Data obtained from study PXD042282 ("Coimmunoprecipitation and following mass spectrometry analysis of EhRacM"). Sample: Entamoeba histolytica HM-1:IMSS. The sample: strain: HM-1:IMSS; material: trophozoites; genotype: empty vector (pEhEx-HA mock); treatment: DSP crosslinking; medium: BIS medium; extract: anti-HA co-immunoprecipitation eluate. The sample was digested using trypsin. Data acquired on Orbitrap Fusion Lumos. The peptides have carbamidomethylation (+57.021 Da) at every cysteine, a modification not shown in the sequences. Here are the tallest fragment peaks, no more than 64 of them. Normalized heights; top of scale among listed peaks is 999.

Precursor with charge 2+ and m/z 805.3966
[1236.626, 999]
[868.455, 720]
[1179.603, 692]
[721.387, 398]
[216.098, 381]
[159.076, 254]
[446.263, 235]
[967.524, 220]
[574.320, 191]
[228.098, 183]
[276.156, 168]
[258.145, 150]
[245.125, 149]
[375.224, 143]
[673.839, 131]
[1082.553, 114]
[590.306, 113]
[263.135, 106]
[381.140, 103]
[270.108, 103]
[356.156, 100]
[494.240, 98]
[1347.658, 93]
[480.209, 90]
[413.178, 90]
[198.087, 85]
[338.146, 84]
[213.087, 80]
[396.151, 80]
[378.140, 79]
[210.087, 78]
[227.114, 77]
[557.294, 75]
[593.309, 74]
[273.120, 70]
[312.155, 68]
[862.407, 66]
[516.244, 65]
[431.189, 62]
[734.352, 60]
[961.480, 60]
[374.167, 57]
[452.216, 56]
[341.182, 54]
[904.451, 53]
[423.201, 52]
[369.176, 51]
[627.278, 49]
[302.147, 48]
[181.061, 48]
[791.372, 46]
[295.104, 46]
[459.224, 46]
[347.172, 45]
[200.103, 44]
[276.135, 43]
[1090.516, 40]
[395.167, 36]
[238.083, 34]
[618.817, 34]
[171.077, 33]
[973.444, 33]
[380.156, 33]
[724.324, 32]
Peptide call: GTSQGPDVFFQAVEK
Posterior probability: 99%
Modified residues: none
Explained intensity: 79%
Backbone bonds with an ion: 11 of 14
Species: Entamoeba histolytica
Order not fixed by the main ion series: G1-T2, S3-Q4, E14-K15
Fragment matches:
y2	276.156
y3	375.224
y4	446.263
y5	574.320
y6	721.387
y7	868.455
y8	967.524
y9	1082.553
y10	1179.603
y10^2	590.306
y11	1236.626
y11^2	618.817
b2	159.076
b4	374.167
b5	431.189
y2-H2O	258.145
y5-NH3	557.294
y12-NH3	1347.658
y12-H2O^2	673.839
b3-H2O	228.098
b4-H2O	356.156
b5-H2O	413.178
b8-H2O	724.324
int SQ-H2O	198.087
int QA	200.103
int PD	213.087
int SQ	216.098
int GPD	270.108
int SQG	273.120
int FQ	276.135
int PDV	312.155
int FQA	347.172
int GPDV	369.176
int FFQ	423.201
int PDVF	459.224
int FFQA	494.240
int PDVFFQ	734.352